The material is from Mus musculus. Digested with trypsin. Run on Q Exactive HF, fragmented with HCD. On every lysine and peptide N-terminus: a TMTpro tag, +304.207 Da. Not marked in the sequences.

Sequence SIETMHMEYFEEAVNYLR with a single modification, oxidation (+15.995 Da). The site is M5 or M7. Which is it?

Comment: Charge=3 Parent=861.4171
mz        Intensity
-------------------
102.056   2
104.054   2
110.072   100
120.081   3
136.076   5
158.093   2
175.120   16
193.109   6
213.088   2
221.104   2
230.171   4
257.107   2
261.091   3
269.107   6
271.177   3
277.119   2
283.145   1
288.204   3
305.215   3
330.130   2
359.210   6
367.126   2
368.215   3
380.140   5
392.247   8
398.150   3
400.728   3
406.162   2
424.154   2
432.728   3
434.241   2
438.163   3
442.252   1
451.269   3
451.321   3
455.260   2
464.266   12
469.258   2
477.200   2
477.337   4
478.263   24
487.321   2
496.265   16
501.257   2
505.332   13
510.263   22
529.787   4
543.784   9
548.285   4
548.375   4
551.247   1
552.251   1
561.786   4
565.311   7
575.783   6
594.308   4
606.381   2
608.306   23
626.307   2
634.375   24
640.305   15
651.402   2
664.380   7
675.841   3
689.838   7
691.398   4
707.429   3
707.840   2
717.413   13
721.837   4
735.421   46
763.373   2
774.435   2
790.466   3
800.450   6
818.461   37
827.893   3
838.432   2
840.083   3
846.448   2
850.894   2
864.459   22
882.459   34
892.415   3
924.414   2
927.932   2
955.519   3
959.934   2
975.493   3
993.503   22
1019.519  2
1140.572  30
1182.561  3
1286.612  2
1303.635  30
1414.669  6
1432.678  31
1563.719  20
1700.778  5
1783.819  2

b6++ at 510.263, b5 at 882.459 and y12 at 1563.719 can be matched with the modification on M5, but not with it on M7. The site turns out to be M5: SIETM[Oxidation]HMEYFEEAVNYLR.

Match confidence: 99%
Marked peaks:
| m/z | ion |
|---|---|
| 175.120 | y1 +R |
| 288.204 | y2 +L |
| 451.269 | y3 +Y |
| 565.311 | y4 +N |
| 664.380 | y5 +V |
| 368.215 | y6++ +A |
| 864.459 | y7 +E |
| 993.503 | y8 +E |
| 1140.572 | y9 +F |
| 1303.635 | y10 +Y |
| 1432.678 | y11 +E |
| 1563.719 | y12 +M |
| 1700.778 | y13 +H |
| 850.894 | y13++ |
| 392.247 | b1 +S |
| 505.332 | b2 +I |
| 634.375 | b3 +E |
| 735.421 | b4 +T |
| 882.459 | b5 +M[Oxidation] |
| 1019.519 | b6 +H |
| 510.263 | b6++ |
| 575.783 | b7++ +M |
| 640.305 | b8++ +E |
| 721.837 | b9++ +Y |
| 924.414 | b12++ +FEE |
| 959.934 | b13++ +A |
| 158.093 | y1-NH3 |
| 271.177 | y2-NH3 |
| 434.241 | y3-NH3 |
| 548.285 | y4-NH3 |
| 846.448 | y7-H2O |
| 975.493 | y8-H2O |
| 561.786 | y9-H2O++ |
| 1286.612 | y10-NH3 |
| 1414.669 | y11-H2O |
| 707.840 | y11-H2O++ |
| 1783.819 | y14-CH4SO |
| 487.321 | b2-H2O |
| 717.413 | b4-H2O |
| 818.461 | b5-CH4SO |
| 955.519 | b6-CH4SO |
| 501.257 | b6-H2O++ |
| 477.337 | a2 |
| 606.381 | a3 |
| 707.429 | a4 |
| 840.083 | precursor-CH4SO+++ |
| 261.091 | internal-ME |
| 269.107 | internal-HM |
| 277.119 | internal-FE |
| 330.130 | internal-EEA |
| 380.140 | internal-HME-H2O |
| 398.150 | internal-HME |
| 406.162 | internal-FEE |
| 424.154 | internal-MEY |
| 477.200 | internal-FEEA |
| 102.056 | E immonium |
| 104.054 | M immonium |
| 110.072 | H immonium |
| 120.081 | F immonium |
| 136.076 | Y immonium |
| 305.215 | intact tag |